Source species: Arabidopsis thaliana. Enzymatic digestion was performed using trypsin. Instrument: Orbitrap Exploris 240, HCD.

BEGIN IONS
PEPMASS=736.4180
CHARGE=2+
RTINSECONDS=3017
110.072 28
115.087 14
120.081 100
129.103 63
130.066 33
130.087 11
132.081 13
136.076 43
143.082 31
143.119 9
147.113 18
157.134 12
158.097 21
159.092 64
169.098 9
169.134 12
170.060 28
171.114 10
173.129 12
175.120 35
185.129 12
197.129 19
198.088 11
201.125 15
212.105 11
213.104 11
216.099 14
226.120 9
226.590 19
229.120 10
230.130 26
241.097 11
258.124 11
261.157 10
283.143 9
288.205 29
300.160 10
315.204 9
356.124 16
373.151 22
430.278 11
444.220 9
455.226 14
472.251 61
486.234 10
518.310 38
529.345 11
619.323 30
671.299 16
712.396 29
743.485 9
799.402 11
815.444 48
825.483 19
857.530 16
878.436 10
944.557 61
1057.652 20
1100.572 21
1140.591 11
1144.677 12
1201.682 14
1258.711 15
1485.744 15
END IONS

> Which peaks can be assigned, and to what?
175.120: y1 +R, 430.278: y4 +ALA, 529.345: y5 +V, 743.485: y7 +TL, 857.530: y8 +N, 944.557: y9 +S, 1057.652: y10 +L, 1144.677: y11 +S, 1201.682: y12 +G, 1258.711: y13 +G, 143.082: b2 +AA, 115.087: a2

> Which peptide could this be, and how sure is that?
AAAGGSLSNTLVALAR - 99%

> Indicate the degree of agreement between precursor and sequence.
m/z (calc) = 736.4150; error = +4.1 ppm.

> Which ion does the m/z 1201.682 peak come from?
m/z 1201.682 represents y12, namely the last 12 residues (GSLSNTLVALAR), charge 1+.

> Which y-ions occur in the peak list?
y1, y4, y5, y7, y8, y9, y10, y11, y12 and y13.

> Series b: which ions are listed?
b2.